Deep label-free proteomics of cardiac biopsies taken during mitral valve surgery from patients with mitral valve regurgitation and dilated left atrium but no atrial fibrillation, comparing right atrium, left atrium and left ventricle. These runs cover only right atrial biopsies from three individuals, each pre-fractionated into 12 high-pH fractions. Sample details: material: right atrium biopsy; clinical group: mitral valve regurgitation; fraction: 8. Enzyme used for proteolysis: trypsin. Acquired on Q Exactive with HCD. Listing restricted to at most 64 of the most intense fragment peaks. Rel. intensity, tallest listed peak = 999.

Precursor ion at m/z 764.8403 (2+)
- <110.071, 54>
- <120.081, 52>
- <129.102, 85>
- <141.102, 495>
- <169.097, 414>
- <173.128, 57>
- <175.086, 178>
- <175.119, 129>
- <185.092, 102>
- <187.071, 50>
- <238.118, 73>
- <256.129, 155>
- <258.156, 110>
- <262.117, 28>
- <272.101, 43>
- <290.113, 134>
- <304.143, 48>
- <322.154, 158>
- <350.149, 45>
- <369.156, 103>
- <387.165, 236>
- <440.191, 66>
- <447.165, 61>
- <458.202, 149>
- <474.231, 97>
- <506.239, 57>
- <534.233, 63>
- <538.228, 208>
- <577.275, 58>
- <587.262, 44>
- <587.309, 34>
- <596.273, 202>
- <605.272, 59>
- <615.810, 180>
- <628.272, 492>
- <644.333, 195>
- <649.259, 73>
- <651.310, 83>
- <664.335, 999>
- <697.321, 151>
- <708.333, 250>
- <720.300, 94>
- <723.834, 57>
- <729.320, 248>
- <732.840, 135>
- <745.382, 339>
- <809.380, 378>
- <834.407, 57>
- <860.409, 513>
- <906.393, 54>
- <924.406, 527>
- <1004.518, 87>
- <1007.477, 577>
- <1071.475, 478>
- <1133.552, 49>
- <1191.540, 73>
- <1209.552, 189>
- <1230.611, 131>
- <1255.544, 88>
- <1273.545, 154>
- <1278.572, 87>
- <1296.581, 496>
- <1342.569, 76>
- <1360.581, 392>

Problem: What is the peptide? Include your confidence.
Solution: APSW(+15.99)FDTGLSEM(+15.99)R
P(correct): 90%

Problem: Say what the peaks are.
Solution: imm(F) at 120.08, a2+ at 141.10, b2+ at 169.10, y1+ at 175.12, int(PS) at 185.09, b3-H2O+ at 238.12, b3+ at 256.13, y2-CH4SO+ at 258.16, int(SW(+15.99)-CO) at 262.12, int(SW(+15.99)-H2O) at 272.10, int(SW(+15.99)) at 290.11, y2-H2O+ at 304.14, y2+ at 322.15, int(W(+15.99)F) at 350.15, int(PSW(+15.99)-H2O) at 369.16, int(PSW(+15.99)) at 387.17, b4-H2O+ at 440.19, b4+ at 458.20, y4-CH4SO+ at 474.23, int(PSW(+15.99)F) at 534.23, y4+ at 538.23, a5+ at 577.28, b5-H2O+ at 587.26, b5+ at 605.27, y10-H2O++ at 628.27, y6-CH4SO+ at 644.33, int(PSW(+15.99)FD) at 649.26, y5+ at 651.31, y12-CH4SO++ at 697.32, y6+ at 708.33, b6+ at 720.30, y12++ at 729.32, prec-CH4SO++ at 732.84, y7-CH4SO+ at 745.38, y7+ at 809.38, y8-CH4SO+ at 860.41, y8-H2O+ at 906.39, y8+ at 924.41, y9-CH4SO+ at 1007.48, y9+ at 1071.48, y10-CH4SO+ at 1209.55, y10-H2O+ at 1255.54, y10+ at 1273.55, y11-CH4SO+ at 1296.58, y11-H2O+ at 1342.57, y11+ at 1360.58

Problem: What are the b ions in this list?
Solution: b2, b3, b4, b5 and b6.

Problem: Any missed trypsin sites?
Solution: Zero missed sites.

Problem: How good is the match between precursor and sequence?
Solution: Referenced to the computed m/z of 764.8405, the error is -0.2 ppm.